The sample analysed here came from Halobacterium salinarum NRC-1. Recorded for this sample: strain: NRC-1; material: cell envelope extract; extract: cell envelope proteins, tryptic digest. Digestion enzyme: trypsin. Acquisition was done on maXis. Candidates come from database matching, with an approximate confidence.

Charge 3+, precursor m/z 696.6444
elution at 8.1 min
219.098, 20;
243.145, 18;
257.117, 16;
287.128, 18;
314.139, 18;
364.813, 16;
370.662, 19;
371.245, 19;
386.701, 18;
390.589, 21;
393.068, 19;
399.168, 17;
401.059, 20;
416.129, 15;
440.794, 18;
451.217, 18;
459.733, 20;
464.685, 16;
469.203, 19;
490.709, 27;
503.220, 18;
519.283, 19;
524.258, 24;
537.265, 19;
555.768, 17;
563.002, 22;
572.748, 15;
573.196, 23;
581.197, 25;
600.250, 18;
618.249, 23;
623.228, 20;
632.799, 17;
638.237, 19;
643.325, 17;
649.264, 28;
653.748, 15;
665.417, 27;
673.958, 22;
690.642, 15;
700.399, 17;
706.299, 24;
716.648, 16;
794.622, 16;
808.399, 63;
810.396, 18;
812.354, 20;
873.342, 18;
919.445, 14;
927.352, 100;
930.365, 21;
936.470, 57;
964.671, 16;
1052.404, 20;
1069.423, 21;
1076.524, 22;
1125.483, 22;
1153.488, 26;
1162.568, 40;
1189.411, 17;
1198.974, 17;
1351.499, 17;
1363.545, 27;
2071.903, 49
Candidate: GDHPQNYDPQQTTSGEVSK
Confidence in the match: 0.90
Mods: none; Monoisotopic mass: 2086.9192 Da; Intensity explained: 20%; Neutral mass: 2086.911 Da; Residues the ladder does not order: G1-N6, Y7-D8, P9-Q11, T12-K19
Annotation:
  469.203 int(DPQQ)
  503.220 int(PQNY)
  618.249 int(PQNYD)
  649.264 b6
  690.642 precursor-H2O^3+
  808.399 y8
  927.352 b8
  1363.545 b12-H2O